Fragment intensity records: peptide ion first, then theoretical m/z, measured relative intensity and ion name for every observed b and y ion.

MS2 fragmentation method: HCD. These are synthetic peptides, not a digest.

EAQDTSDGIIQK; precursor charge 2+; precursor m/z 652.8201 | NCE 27
147.113 31 y1
201.087 12 b2
275.171 47 y2
329.146 15 b3
388.255 58 y3
431.237 2 y8²⁺
444.173 6 b4
501.340 6 y4
545.220 7 b5
552.780 33 y10²⁺
558.361 39 y5
588.299 5 y11²⁺
632.252 1 b6
673.388 38 y6
747.279 2 b7
760.420 97 y7
804.301 2 b8
861.468 61 y8
917.385 5 b9
976.495 100 y9
1030.469 3 b10
1104.553 15 y10

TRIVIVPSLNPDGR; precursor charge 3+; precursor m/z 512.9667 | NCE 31
175.119 4 y1
222.614 19 y4²⁺
232.140 54 y2
235.658 2 b4²⁺
258.156 2 b2
279.635 4 y5²⁺
292.200 3 b5²⁺
341.734 5 b6²⁺
347.167 8 y3
371.240 3 b3
390.261 3 b7²⁺
428.220 69 y8²⁺
433.777 1 b8²⁺
444.220 80 y4
470.309 29 b4
477.754 2 y9²⁺
558.263 50 y5
583.393 100 b5
671.347 18 y6
682.461 92 b6
758.379 22 y7
855.432 46 y8
866.546 15 b8
979.630 5 b9
1093.673 2 b10

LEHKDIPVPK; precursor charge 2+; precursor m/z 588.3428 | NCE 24
243.134 5 b2
244.166 98 y2
343.234 2 y3
380.193 15 b3
417.229 3 b7²⁺
440.287 11 y4
466.764 6 b8²⁺
467.279 100 y8²⁺
508.288 9 b4
515.290 6 b9²⁺
531.801 9 y9²⁺
553.371 13 y5
623.315 14 b5
668.398 13 y6
736.399 20 b6
796.493 13 y7
833.452 4 b7
932.520 64 b8